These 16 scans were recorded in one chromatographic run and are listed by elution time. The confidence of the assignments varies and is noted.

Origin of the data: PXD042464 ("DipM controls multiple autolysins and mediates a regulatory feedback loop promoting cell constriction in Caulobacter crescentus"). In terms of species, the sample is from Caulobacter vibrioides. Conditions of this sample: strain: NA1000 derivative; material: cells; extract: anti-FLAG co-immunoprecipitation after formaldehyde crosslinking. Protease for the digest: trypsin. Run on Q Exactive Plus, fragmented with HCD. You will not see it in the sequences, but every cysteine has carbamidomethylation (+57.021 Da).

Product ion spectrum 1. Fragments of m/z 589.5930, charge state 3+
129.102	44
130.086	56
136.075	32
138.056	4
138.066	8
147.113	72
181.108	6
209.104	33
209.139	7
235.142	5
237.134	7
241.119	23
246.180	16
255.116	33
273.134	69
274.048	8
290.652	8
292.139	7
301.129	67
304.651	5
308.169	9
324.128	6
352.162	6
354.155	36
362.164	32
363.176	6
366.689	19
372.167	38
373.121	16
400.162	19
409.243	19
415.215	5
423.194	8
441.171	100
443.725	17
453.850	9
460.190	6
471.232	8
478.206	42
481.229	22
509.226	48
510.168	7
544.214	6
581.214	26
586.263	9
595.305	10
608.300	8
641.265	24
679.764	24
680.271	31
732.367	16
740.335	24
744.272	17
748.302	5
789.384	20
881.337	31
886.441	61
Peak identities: none
Proposed peptides: none found
Precursor neutral mass: 1765.757 Da

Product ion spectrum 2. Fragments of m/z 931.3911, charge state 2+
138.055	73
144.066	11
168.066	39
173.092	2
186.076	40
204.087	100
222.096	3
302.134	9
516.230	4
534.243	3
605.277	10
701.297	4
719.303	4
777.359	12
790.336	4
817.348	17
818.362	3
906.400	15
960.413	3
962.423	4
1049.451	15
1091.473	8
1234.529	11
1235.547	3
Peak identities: none
Proposed peptides: no confident match
Precursor neutral mass: 1860.768 Da

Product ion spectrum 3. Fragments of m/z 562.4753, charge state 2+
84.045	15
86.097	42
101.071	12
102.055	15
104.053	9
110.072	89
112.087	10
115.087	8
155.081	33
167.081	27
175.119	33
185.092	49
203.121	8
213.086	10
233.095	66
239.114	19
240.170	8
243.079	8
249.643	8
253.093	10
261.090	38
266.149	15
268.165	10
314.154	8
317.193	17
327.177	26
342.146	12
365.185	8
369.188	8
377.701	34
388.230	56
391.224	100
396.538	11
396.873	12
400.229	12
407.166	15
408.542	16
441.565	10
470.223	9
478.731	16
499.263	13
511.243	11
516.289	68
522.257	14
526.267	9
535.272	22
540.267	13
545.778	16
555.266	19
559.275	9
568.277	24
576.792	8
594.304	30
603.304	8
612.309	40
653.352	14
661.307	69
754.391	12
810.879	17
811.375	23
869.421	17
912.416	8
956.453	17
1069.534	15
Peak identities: none
Proposed peptides: unknown
Precursor neutral mass: 1122.936 Da

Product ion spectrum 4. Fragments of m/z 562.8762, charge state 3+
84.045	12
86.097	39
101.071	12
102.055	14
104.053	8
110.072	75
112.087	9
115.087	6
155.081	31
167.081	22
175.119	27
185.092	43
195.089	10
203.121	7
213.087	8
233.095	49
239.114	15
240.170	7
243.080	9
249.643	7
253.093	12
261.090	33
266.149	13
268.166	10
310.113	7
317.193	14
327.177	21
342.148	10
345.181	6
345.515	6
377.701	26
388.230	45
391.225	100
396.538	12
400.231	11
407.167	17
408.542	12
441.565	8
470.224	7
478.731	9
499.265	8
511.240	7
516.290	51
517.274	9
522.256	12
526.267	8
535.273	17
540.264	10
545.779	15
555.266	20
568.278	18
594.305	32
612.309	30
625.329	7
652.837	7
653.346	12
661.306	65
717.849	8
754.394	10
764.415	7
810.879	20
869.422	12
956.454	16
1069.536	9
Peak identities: none
Proposed peptides: no confident match
Precursor neutral mass: 1685.607 Da

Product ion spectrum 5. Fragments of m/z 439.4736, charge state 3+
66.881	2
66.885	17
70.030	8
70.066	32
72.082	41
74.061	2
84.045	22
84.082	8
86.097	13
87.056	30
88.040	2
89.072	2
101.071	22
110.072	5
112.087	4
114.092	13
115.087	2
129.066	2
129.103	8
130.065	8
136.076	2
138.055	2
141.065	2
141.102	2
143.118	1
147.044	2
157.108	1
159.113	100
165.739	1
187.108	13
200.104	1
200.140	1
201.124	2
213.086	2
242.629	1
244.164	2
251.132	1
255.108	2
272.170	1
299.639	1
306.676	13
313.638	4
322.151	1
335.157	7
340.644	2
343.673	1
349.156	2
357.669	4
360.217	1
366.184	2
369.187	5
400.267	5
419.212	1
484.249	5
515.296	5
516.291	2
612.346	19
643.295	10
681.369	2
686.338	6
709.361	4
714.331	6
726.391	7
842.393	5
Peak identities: none
Proposed peptides: no confident match
Precursor neutral mass: 1315.399 Da

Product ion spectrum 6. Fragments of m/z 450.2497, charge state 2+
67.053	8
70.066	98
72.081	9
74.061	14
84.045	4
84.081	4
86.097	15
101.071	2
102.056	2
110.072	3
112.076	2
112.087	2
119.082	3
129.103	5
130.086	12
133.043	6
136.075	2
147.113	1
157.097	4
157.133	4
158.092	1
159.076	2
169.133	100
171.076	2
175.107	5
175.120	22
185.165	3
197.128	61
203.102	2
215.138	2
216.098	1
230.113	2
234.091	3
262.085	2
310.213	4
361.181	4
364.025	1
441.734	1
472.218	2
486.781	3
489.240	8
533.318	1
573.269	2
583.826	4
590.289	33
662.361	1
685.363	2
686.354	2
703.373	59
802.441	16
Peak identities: none
Proposed peptides: unidentified
Precursor neutral mass: 898.485 Da

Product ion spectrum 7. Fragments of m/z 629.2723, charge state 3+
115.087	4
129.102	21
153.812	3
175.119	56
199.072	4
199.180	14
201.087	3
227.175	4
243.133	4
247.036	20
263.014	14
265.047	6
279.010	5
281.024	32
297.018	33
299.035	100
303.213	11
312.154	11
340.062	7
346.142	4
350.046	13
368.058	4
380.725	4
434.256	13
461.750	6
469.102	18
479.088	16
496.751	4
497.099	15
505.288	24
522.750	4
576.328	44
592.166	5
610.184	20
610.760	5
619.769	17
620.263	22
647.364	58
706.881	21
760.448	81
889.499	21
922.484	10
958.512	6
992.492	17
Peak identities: none
Proposed peptides: no reliable match
Precursor neutral mass: 1884.795 Da

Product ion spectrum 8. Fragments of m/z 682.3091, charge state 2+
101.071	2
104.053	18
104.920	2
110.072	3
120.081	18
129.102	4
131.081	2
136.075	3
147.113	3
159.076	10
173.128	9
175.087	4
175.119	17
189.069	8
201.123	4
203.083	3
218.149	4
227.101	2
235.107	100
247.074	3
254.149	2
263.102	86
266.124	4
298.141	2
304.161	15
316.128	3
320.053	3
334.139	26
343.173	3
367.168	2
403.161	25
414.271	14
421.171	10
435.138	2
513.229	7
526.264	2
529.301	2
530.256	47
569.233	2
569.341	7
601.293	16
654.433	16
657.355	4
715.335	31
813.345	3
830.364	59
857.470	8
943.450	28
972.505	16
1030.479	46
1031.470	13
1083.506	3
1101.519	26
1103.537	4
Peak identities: none
Proposed peptides: none found
Precursor neutral mass: 1362.604 Da

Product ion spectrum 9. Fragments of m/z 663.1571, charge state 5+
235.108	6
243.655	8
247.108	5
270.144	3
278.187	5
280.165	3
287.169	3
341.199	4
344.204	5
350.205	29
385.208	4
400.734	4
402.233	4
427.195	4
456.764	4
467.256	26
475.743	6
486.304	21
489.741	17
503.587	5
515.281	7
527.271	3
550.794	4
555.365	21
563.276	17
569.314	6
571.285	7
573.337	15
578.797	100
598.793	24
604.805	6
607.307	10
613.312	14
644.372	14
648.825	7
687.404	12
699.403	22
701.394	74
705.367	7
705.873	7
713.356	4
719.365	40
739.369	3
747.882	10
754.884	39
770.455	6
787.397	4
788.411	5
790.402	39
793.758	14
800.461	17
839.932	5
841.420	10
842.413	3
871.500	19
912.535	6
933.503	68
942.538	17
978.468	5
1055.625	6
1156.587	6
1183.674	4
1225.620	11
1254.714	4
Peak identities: none
Proposed peptides: no confident match
Precursor neutral mass: 3310.749 Da

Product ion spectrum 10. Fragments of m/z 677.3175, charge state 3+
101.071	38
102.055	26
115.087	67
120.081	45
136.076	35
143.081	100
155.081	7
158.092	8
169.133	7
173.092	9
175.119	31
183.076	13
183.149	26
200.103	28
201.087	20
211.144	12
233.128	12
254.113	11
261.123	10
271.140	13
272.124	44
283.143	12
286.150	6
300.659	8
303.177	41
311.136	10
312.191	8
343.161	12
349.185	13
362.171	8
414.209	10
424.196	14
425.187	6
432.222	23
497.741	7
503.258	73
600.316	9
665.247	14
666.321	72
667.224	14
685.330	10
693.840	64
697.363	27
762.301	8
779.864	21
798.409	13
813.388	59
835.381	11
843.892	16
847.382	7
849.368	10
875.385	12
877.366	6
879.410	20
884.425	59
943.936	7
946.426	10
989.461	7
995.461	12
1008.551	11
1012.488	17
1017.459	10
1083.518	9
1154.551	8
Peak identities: none
Proposed peptides: none found
Precursor neutral mass: 2028.931 Da

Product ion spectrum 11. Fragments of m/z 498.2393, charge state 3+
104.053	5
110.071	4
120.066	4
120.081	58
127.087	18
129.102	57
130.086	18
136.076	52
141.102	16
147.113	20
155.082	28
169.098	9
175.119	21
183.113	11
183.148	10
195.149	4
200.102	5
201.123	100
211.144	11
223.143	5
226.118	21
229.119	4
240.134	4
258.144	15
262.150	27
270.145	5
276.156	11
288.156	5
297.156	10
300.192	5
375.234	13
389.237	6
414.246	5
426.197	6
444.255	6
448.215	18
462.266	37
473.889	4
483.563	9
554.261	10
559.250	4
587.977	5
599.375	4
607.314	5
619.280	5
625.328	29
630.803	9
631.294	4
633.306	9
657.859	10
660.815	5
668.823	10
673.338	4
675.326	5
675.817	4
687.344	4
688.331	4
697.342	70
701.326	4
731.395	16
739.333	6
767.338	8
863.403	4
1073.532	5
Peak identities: none
Proposed peptides: unidentified
Precursor neutral mass: 1491.696 Da

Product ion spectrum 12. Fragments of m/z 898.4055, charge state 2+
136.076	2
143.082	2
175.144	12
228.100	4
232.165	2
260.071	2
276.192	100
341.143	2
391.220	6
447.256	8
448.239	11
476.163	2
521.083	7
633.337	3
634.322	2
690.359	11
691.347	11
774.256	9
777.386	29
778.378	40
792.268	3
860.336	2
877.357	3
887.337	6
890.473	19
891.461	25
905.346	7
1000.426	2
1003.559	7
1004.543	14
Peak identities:
m/z 691.347: y6
m/z 877.357: b6
Proposed peptides: {"RCEDCRDLATCALR": 0.60}
Precursor neutral mass: 1794.796 Da

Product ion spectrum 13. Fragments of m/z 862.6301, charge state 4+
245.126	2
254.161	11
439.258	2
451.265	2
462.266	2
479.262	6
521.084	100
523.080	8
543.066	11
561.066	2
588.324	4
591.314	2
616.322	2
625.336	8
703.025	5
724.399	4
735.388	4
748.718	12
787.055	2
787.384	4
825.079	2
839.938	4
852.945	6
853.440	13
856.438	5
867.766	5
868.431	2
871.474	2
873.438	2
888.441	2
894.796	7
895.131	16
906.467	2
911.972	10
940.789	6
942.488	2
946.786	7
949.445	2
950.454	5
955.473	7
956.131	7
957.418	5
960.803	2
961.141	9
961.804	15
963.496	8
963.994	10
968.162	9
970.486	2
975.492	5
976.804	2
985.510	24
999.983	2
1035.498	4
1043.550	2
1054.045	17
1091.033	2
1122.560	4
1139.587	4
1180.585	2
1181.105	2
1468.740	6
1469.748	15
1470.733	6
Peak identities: none
Proposed peptides: not identified
Precursor neutral mass: 3446.491 Da

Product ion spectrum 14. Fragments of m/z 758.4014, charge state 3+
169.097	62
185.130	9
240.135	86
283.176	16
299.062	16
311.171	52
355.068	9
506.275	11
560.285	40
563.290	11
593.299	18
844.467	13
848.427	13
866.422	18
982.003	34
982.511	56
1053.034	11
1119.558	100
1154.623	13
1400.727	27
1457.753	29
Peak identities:
m/z 169.097: b2
m/z 240.135: b3
m/z 1053.034: y18^2
Proposed peptides: {"APALVFVTHNVEEAVYMARR": 0.35}
Precursor neutral mass: 2272.182 Da

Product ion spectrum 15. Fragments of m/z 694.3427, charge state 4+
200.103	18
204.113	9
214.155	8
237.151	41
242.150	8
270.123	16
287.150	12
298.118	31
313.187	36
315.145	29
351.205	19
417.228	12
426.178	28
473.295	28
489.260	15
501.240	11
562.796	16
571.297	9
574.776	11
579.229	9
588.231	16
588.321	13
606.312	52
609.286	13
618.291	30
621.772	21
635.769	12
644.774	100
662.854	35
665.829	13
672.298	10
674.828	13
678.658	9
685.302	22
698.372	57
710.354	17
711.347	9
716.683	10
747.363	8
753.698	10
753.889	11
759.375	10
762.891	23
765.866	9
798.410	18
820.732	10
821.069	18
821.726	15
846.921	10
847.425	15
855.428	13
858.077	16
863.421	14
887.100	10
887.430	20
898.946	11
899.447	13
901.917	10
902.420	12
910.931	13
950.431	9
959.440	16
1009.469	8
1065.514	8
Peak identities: none
Proposed peptides: unknown
Precursor neutral mass: 2773.342 Da

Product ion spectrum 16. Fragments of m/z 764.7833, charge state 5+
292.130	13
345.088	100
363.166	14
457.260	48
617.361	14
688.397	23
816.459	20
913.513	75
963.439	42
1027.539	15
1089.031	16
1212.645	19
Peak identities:
m/z 292.130: internal YQ
m/z 363.166: internal AYQ
m/z 457.260: y8^2
m/z 617.361: y5
m/z 688.397: y6
m/z 816.459: y7
m/z 913.513: y8
m/z 963.439: b9
m/z 1212.645: y11
Proposed peptides: {"MIAWFGGAEPVTAEGAMALASAYQAIGQNPQATDLIR": 0.60}
Precursor neutral mass: 3818.880 Da